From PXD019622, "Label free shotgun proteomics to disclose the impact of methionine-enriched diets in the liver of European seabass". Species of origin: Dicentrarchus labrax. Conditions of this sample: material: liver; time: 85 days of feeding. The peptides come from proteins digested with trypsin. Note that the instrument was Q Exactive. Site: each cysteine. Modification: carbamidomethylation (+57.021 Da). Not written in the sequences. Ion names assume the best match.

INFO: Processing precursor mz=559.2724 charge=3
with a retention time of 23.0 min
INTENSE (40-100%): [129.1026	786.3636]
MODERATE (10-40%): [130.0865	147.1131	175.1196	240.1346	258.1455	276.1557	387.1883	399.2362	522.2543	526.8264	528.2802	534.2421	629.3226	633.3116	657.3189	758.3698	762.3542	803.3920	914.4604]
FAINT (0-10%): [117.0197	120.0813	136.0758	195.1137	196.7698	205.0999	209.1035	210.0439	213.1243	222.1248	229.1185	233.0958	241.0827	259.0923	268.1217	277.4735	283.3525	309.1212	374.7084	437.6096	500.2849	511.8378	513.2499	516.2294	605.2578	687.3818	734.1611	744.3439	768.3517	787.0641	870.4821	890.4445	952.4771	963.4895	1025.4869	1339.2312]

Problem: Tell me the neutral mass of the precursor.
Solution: That works out to 1674.795 Da: (m/z − 1.00728) × 3.

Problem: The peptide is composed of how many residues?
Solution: 13 amino acid residues.

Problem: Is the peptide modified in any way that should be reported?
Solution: The answer is no.

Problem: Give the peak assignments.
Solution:
147.1131 y1 +K
276.1557 y2 +E
534.2421 y4 +EE
633.3116 y5 +V
762.3542 y6 +E
890.4445 y7 +K
399.2362 b3 +RLE
528.2802 b4 +E
657.3189 b5 +E
786.3636 b6 +E
914.4604 b7 +K
522.2543 b8^2 +E
129.1026 y1-18
130.0865 y1-17
258.1455 y2-18
387.1883 y3-18
516.2294 y4-18
744.3439 y6-18
768.3517 b6-18
1025.4869 b8-18
513.2499 b8-18^2
500.2849 a4
629.3226 a5
758.3698 a6
229.1185 internal-EV
241.0827 internal-EE-18
259.0923 internal-EE

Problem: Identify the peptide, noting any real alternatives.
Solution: RLEEEEKEVEEEK, 99%

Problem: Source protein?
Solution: Microtubule-actin cross-linking factor 1 (macf1a, A0A8P4KRF0), residues 1643 to 1655.

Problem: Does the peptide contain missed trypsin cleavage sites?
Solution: 2 skipped, after R1 and K7.

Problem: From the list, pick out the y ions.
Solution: y1, y2, y4, y5, y6 and y7.